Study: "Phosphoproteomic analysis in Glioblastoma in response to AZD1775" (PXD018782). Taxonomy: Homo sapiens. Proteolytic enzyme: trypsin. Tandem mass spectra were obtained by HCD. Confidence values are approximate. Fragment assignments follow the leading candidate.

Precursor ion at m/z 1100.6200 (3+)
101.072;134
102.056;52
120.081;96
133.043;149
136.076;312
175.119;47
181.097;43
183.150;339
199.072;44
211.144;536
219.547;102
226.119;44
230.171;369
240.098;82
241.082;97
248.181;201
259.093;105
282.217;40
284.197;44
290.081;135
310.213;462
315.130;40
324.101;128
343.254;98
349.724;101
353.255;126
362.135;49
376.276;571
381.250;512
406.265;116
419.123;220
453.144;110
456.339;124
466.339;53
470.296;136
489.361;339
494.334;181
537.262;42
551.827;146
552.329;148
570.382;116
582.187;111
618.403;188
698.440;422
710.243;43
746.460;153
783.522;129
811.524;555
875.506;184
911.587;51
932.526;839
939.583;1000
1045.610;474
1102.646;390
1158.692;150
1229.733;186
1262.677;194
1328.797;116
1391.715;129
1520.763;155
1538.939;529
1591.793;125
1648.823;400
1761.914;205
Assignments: 376.276 = y1 | 489.361 = y2 | 618.403 = y3 | 746.460 = y4 | 875.506 = y5 | 932.526 = y6 | 1045.610 = y7 | 1158.692 = y8 | 1229.733 = y9 | 1328.797 = y10 | 1538.939 = y12 | 343.254 = b1 | 456.339 = b2 | 570.382 = b3 | 698.440 = b4 | 811.524 = b5 | 939.583 = b6 | 1102.646 = b7 | 1262.677 = b8 | 1391.715 = b9 | 1520.763 = b10 | 1591.793 = b11 | 1648.823 = b12 | 1761.914 = b13 | 911.587 = a6 | 183.150 = internal-IP-CO | 211.144 = internal-IP | 241.082 = internal-EE-H2O | 259.093 = internal-EE | 284.197 = internal-LVA | 290.081 = internal-C(cam)E | 310.213 = internal-PLV | 315.130 = internal-GEQ | 324.101 = internal-YC(cam) | 381.250 = internal-GIPL | 419.123 = internal-C(cam)EE | 453.144 = internal-YC(cam)E | 494.334 = internal-PLVAI | 582.187 = internal-YC(cam)EE | 101.072 = immonium Q | 102.056 = immonium E | 133.043 = immonium C(cam) | 136.076 = immonium Y | 230.171 = tag ion
Possible sequences:
1. (tmt)-LLNQLQYC(cam)EEAGIPLVAIIGEQELK(tmt) | 0.99
Modified residues: a TMT 6/10/11-plex tag on the N-terminus, carbamidomethylation on C8 and a TMT 6/10/11-plex tag on K25; Elemental formula: C143[13C]8H249N33[15N]2O44S; Monoisotopic mass: 3298.8252 Da; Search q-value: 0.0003; Measured neutral mass: 3298.838 Da